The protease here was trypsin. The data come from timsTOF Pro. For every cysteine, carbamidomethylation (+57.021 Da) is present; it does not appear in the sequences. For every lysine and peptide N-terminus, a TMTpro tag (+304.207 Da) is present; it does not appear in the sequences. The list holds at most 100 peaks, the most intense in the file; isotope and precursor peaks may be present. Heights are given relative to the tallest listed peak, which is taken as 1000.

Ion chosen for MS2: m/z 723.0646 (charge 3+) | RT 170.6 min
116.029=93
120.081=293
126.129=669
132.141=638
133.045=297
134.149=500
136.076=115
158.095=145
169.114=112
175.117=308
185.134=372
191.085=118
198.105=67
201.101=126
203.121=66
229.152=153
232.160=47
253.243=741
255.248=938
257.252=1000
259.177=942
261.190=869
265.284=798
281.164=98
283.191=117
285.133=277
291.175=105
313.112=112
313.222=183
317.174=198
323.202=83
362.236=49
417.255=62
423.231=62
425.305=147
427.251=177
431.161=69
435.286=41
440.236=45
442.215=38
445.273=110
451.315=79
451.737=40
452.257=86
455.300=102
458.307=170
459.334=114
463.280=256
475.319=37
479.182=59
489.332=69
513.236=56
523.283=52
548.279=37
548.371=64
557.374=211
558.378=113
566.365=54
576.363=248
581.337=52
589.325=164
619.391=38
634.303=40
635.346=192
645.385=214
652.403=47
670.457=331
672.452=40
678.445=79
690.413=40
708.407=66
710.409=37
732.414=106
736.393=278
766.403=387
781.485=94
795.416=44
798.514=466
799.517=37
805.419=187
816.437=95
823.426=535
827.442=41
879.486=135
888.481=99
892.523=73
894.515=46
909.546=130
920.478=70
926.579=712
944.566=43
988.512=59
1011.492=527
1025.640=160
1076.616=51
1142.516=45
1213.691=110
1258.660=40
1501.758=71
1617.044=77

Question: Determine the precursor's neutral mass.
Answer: Taking the proton mass 1.00728 off the m/z and then multiplying by 3 gives 2166.172 Da.

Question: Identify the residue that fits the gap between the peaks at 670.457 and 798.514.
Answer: Here the gap is 128.057, a match for glutamine (Q) with its residue mass of 128.059.

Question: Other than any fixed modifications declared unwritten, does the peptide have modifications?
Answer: No modification to report.

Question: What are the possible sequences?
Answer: GTLCSMGMVQQLVALVR
Confidence: 0.99
Next best: none close

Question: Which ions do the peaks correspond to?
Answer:
  175.12 y1
  458.31 y4
  557.37 y5
  670.46 y6
  798.51 y7
  926.58 y8
  1025.64 y9
  1213.69 y11
  362.24 b1
  463.28 b2
  576.36 b3
  736.39 b4
  823.43 b5
  1011.49 b7
  1142.52 b8
  781.49 y7-NH3
  909.55 y8-NH3
  445.27 b2-H2O
  805.42 b5-H2O
  435.29 a2
  548.37 a3
  126.13 reporter
  132.14 reporter
  134.15 reporter
  558.38 y5 isotope
  799.52 y7 isotope

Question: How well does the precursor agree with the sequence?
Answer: The theoretical value, m/z 723.0622, yields a relative error of +3.3 ppm.

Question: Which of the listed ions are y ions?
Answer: y1, y4, y5, y6, y7, y8, y9 and y11.

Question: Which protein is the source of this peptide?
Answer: Hsp70-binding protein 1 (LOC113837251, A0A3L7H5B7), residues 264 to 280.

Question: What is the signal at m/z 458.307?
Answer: That's y4 at m/z 458.307, in other words the last 4 residues (ALVR), charge 1+.